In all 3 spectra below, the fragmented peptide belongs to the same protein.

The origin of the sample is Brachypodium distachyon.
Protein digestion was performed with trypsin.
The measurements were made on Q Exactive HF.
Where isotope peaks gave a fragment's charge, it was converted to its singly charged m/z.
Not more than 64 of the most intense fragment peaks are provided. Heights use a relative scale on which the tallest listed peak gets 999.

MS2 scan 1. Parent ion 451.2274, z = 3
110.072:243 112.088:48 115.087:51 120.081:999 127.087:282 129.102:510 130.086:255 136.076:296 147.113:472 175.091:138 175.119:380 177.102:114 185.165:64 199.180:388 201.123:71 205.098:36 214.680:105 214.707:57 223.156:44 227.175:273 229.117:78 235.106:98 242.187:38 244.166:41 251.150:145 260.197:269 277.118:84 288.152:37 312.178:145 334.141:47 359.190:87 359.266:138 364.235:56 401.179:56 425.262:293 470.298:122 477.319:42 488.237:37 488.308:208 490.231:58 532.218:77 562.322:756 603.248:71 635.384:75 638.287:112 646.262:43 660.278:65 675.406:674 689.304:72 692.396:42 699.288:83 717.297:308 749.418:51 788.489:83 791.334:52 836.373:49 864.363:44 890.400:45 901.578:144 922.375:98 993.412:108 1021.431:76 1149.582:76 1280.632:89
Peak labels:
m/z 147.113: y(1)+
m/z 260.197: y(2)+
m/z 359.266: y(3)+
m/z 488.308: y(4)+
m/z 635.384: y(5)+
m/z 692.396: y(6)+
m/z 749.418: y(7)+
m/z 1149.582: y(10)+
m/z 1280.632: y(11)+
m/z 359.190: b(3)+
m/z 488.237: b(4)+
m/z 603.248: b(5)+
m/z 660.278: b(6)+
m/z 717.297: b(7)+
m/z 864.363: b(8)+
m/z 993.412: b(9)+
m/z 129.102: y(1)-H2O+
m/z 130.086: y(1)-NH3+
m/z 242.187: y(2)-H2O+
m/z 470.298: y(4)-H2O+
m/z 699.288: b(7)-H2O+
m/z 175.091: a(2)+
m/z 689.304: a(7)+
m/z 836.373: a(8)+
m/z 334.141: GFE internal
m/z 401.179: RED internal
m/z 532.218: MRED internal
m/z 112.088: imm(R-NH3)
m/z 120.081: imm(F)
Peptide call: AMREDGGFEVIK
Assignment confidence: 0.99

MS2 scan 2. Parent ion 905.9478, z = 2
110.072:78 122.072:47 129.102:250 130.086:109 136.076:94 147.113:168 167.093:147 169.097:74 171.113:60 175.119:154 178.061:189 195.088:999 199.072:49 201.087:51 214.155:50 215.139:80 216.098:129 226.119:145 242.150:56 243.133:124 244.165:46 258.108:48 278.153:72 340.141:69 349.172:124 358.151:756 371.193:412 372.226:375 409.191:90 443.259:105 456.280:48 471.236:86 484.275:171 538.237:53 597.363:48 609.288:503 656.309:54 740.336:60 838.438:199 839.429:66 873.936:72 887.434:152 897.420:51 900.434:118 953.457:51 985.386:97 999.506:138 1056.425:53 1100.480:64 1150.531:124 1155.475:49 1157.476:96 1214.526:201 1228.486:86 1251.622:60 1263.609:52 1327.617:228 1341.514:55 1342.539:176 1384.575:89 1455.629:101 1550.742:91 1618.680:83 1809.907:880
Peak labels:
m/z 147.113: y(1)+
m/z 349.172: y(3)+
m/z 609.288: y(5)+
m/z 838.438: y(7)+
m/z 953.457: y(8)+
m/z 1100.480: y(9)+
m/z 1214.526: y(10)+
m/z 1327.617: y(11)+
m/z 243.133: b(2)+
m/z 371.193: b(3)+
m/z 484.275: b(4)+
m/z 597.363: b(5)+
m/z 129.102: y(1)-H2O+
m/z 130.086: y(1)-NH3+
m/z 1150.531: y(10)-CH4SO+
m/z 1550.742: y(13)-H2O+
m/z 215.139: a(2)+
m/z 456.280: a(4)+
m/z 136.076: imm(Y)
Peptide call: LEQLLNM[Oxidation]DTKPYSDK
Assignment confidence: 0.99

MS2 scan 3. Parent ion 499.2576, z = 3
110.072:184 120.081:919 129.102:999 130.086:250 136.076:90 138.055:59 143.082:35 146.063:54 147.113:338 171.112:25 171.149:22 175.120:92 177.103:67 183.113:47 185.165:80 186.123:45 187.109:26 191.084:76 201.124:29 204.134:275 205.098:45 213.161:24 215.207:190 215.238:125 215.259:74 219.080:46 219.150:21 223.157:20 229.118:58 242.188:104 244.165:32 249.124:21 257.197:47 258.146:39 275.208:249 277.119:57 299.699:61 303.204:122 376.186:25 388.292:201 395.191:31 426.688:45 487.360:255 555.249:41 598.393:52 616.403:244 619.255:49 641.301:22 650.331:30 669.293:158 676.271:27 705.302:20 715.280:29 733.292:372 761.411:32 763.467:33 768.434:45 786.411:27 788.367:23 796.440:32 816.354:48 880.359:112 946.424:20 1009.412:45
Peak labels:
m/z 147.113: y(1)+
m/z 275.208: y(2)+
m/z 388.292: y(3)+
m/z 487.360: y(4)+
m/z 616.403: y(5)+
m/z 763.467: y(6)+
m/z 219.080: b(2)+
m/z 619.255: b(5)+
m/z 676.271: b(6)+
m/z 733.292: b(7)+
m/z 880.359: b(8)+
m/z 1009.412: b(9)+
m/z 129.102: y(1)-H2O+
m/z 130.086: y(1)-NH3+
m/z 257.197: y(2)-H2O+
m/z 598.393: y(5)-H2O+
m/z 299.699: y(5)-H2O++
m/z 555.249: b(5)-CH4SO+
m/z 669.293: b(7)-CH4SO+
m/z 715.280: b(7)-H2O+
m/z 191.084: a(2)+
m/z 705.302: a(7)+
m/z 177.103: GF-CO internal
m/z 185.165: VI-CO internal
m/z 201.124: EV-CO internal
m/z 205.098: GF internal
m/z 213.161: VI internal
m/z 229.118: EV internal
m/z 242.188: IK internal
m/z 249.124: FE-CO internal
m/z 277.119: FE internal
m/z 376.186: FEV internal
m/z 120.081: imm(F)
Peptide call: AM[Oxidation]REDGGFEVIKK
Assignment confidence: 0.99

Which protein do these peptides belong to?
Glutamine synthetase (LOC100842712, I1J2T4).

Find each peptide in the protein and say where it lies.
LEQLLNMDTKPYSDK (62-76), AMREDGGFEVIK (314-325), AMREDGGFEVIKK (314-326).

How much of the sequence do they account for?
28 of the 430 residues, or 7%.